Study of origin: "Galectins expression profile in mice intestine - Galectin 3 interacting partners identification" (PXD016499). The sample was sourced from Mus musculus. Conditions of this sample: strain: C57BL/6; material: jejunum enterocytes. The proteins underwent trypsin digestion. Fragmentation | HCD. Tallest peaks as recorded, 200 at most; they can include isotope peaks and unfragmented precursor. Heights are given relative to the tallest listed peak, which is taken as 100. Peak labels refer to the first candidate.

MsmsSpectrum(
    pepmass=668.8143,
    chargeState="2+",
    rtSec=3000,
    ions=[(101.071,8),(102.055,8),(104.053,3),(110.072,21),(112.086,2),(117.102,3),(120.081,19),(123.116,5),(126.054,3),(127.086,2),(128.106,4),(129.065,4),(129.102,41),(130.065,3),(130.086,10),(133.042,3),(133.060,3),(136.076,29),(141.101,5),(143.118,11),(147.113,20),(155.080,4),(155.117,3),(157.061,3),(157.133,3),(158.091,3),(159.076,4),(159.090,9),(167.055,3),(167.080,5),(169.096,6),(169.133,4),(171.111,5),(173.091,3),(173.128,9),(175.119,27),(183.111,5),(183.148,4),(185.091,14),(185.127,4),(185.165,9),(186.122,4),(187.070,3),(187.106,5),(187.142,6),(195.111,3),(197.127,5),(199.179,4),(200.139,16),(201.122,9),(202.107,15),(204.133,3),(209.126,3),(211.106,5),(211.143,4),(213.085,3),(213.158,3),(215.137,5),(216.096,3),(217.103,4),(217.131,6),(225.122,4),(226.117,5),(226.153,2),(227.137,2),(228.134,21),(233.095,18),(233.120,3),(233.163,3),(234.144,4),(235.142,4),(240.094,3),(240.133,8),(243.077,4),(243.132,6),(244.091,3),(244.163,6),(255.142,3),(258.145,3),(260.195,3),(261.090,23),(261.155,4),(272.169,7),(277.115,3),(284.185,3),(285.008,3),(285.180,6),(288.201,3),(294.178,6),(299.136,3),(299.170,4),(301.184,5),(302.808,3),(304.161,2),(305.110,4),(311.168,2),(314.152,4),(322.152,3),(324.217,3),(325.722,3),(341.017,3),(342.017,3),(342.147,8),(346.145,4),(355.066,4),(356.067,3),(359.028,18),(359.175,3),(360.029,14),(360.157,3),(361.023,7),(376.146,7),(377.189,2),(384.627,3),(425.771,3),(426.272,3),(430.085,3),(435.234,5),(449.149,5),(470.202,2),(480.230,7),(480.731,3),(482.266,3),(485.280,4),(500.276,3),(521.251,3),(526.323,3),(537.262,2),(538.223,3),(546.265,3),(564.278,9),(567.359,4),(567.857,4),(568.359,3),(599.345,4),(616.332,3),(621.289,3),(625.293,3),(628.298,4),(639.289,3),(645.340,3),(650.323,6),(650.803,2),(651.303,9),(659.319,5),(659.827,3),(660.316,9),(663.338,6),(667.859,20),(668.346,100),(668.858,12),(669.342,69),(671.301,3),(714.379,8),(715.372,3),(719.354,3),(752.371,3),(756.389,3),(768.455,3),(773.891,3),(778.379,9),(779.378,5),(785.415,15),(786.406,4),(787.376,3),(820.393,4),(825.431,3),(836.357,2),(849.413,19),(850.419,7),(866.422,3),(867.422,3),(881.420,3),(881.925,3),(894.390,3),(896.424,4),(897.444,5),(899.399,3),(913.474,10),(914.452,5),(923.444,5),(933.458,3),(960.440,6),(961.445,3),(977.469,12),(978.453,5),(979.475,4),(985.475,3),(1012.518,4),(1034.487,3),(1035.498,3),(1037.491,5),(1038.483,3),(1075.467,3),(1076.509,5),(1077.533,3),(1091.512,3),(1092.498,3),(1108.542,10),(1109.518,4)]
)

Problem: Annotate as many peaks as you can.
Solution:
175.119: y1 +R
322.152: y2 +M(+15.99)
435.234: y3 +L
564.278: y4 +E
778.379: y6 +DV
849.413: y7 +A
977.469: y8 +Q
261.090: b2 +EM
360.157: b3 +V
158.091: y1-NH3
546.265: y4-H2O
645.340: y5-H2O
714.379: y6-CH4SO
785.415: y7-CH4SO
913.474: y8-CH4SO
960.440: y8-NH3
480.230: y8-H2O++
243.077: b2-H2O
342.147: b3-H2O
470.202: b4-H2O
102.055: a1
233.095: a2
299.170: VQA internal
359.175: MVQ internal
101.071: imm(Q)
104.053: imm(M)
112.086: imm(R-NH3)
480.731: y8-H2O++ isotope
779.378: y6 isotope
850.419: y7 isotope
961.445: y8-NH3 isotope

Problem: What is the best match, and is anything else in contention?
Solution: EMVQADVELM(+15.99)R
Probability correct: 0.99

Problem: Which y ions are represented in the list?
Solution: y1, y2, y3, y4, y6, y7 and y8.